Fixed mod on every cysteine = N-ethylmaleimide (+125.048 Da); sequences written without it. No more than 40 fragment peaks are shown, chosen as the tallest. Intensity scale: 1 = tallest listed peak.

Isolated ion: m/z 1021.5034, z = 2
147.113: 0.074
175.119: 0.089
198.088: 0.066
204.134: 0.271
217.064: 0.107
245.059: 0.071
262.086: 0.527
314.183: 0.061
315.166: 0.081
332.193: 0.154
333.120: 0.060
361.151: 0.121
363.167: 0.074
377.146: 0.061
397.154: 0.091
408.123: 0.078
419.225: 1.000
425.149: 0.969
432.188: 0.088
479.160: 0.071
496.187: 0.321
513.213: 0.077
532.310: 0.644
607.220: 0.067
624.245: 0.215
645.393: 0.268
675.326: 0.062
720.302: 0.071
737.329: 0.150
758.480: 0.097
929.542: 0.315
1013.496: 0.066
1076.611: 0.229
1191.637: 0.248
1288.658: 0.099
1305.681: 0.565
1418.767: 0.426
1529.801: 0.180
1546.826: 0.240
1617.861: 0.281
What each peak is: 147.113 y1, 198.088 b2-CH4SO, 204.134 y2, 245.059 b2-NH3, 262.086 b2, 314.183 y3-H2O, 315.166 y3-NH3, 332.193 y3, 361.151 b3-CH4SO, 363.167 YAQ internal, 377.146 NDF internal, 397.154 a3, 408.123 b3-NH3, 419.225 y4, 425.149 b3, 432.188 b4-CH4SO, 479.160 b4-NH3, 496.187 b4, 532.310 y5, 607.220 b5-NH3, 624.245 b5, 645.393 y6, 720.302 b6-NH3, 737.329 b6, 758.480 y7, 929.542 y9, 1076.611 y10, 1191.637 y11, 1288.658 y12-NH3, 1305.681 y12, 1418.767 y13, 1529.801 y14-NH3, 1546.826 y14, 1617.861 y15
Rank 1: M[+15.9949]NYAQLNDFGNLIISQGK, 0.99
Calculated monoisotopic mass: 2040.9939 Da; Precursor mass error: -0.8 ppm; Explained intensity: 95%; Source protein: AGO2 (E5KZ94); Location: 435-452; Species: Drosophila melanogaster; Precursor neutral mass: 2040.992 Da

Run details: The specimen is from Drosophila melanogaster. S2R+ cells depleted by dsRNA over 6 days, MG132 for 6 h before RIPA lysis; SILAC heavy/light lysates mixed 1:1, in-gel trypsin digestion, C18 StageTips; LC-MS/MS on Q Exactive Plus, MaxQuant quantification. Sample details: strain: S2R+; material: cells; genotype: control knockdown (lacZ dsRNA). Protein cleavage by trypsin. Acquisition: HCD on Q Exactive Plus.